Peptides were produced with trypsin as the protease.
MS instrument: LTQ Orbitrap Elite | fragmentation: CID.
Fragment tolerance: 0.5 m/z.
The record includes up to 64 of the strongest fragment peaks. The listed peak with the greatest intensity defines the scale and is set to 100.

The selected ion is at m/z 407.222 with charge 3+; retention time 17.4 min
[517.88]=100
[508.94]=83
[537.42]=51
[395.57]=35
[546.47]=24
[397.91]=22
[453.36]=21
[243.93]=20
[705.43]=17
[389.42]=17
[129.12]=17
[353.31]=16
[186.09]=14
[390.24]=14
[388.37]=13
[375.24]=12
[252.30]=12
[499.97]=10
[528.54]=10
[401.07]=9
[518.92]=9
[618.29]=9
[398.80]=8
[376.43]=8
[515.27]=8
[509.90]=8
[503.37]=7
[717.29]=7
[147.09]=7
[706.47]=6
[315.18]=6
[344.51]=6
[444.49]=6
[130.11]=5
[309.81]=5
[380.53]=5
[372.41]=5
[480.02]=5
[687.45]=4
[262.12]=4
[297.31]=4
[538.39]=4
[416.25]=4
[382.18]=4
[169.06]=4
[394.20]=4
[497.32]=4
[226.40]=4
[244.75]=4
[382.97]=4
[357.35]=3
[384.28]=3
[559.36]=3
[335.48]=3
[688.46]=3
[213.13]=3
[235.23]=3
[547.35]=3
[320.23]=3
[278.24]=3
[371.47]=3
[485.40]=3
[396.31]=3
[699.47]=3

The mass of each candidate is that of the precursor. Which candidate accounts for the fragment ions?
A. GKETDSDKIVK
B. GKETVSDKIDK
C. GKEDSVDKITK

It's B: GKETVSDKIDK.

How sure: 99%
Fragment matches: y1 = 147.09, y2 = 262.12, y3 = 375.24, y4 = 503.37, y4++ = 252.30, y5 = 618.29, y5++ = 309.81, y6 = 705.43, y6++ = 353.31, y8++ = 453.36, y9++ = 517.88, y10+++ = 388.37, b2 = 186.09, b3 = 315.18, b4 = 416.25, b5 = 515.27, b7 = 717.29, b10++ = 537.42, y1-H2O = 129.12, y9-H2O++ = 508.94, b2-NH3 = 169.06, y6 isotope = 706.47